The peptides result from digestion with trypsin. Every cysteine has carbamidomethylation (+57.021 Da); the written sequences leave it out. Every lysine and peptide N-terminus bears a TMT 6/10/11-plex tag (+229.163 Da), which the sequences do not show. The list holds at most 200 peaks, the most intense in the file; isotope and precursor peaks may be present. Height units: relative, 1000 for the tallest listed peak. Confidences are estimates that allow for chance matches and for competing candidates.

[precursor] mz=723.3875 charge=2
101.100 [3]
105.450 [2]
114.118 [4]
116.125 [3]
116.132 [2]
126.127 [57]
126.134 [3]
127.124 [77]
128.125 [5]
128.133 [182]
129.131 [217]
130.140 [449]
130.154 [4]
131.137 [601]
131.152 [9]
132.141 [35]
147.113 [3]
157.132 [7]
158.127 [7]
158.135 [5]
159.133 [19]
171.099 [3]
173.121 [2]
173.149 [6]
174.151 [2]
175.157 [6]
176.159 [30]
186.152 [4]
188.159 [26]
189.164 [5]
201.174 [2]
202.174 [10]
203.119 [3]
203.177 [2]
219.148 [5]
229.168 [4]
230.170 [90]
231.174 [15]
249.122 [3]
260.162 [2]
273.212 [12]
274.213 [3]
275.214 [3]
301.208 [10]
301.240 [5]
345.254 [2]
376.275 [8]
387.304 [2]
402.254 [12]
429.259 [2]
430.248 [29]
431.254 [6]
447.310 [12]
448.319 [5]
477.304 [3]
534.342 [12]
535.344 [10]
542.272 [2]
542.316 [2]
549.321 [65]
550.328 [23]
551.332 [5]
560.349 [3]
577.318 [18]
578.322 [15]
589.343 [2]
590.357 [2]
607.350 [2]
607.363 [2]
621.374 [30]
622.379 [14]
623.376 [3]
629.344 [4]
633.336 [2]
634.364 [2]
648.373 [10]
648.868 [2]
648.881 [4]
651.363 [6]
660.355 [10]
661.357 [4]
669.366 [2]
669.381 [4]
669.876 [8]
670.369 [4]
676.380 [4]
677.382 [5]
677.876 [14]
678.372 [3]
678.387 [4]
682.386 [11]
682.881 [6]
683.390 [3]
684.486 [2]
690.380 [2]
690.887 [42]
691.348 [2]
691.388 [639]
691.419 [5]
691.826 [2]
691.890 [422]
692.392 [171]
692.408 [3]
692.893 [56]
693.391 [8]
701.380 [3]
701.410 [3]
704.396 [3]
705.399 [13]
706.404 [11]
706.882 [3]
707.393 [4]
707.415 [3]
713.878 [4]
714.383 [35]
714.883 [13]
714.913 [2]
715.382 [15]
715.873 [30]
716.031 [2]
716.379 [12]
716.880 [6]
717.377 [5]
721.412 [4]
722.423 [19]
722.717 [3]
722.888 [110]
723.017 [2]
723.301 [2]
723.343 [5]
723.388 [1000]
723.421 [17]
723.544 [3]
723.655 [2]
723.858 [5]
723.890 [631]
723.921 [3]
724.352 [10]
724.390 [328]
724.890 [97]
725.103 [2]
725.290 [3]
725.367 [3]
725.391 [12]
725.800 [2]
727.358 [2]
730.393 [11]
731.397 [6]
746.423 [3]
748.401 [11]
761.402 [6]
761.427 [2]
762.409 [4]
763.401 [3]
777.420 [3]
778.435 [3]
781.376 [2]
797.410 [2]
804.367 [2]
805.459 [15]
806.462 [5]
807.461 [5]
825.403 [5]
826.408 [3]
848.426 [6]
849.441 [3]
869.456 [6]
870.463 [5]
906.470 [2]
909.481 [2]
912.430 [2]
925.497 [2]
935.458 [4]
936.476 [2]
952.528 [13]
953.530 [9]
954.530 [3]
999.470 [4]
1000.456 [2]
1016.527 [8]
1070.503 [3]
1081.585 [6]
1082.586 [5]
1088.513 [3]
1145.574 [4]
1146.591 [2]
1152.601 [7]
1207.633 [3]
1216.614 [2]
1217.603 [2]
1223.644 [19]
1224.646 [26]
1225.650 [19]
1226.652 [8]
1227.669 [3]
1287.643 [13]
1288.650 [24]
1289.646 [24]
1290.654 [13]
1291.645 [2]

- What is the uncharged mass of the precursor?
  1444.760 Da, which is the difference m/z − 1.00728 multiplied by 2.

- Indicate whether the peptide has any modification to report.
  Yes. Modification list: oxidation on M4.

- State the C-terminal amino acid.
  Lysine, i.e. K.

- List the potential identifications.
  {"AEFM(+15.99)TSSAK": "almost certain, 99%"}

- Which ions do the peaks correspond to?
  723.388 precursor²⁺, 691.388 precursor-CH4SO²⁺, 131.137 reporter, 130.140 reporter, 691.890 precursor-CH4SO²⁺ M+1, 129.131 reporter, 128.133 reporter, 692.392 precursor-CH4SO²⁺ M+2, 230.170 intact tag, 127.124 reporter, 549.321 a3, 126.127 reporter, 692.893 precursor-CH4SO²⁺ M+3, 714.383 precursor-H2O²⁺, 132.141 reporter M+1, 621.374 y4, 430.248 b2, 550.328 a3 M+1, 577.318 b3, 805.459 y6-CH4SO, 715.382 precursor-H2O²⁺ M+2, 231.174 intact tag M+1, 622.379 y4 M+1, 952.528 y7-CH4SO, 705.399 y5-NH3, 714.883 precursor-H2O²⁺ M+1, 273.212 a1, 402.254 a2, 447.310 y2, 534.342 y3, 706.404 y5-NH3 M+1, 301.208 b1, 660.355 b4-CH4SO, 953.530 y7-CH4SO M+1, 131.152 reporter, 376.275 y1, 1016.527 y7, 869.456 y6, 761.402 b5-CH4SO, 431.254 b2 M+1, 848.426 b6-CH4SO, 551.332 a3 M+2, 128.125 reporter, 825.403 b5, 806.462 y6-CH4SO M+1, 807.461 y6-CH4SO M+2, 870.463 y6 M+1, 661.357 b4-CH4SO M+1, 999.470 b7, 762.409 b5-CH4SO M+1, 935.458 b7-CH4SO, 1145.574 y8, 826.408 b5 M+1, 1070.503 b8, 954.530 y7-CH4SO M+2, 126.134 reporter, 274.213 a1 M+1, 912.430 b6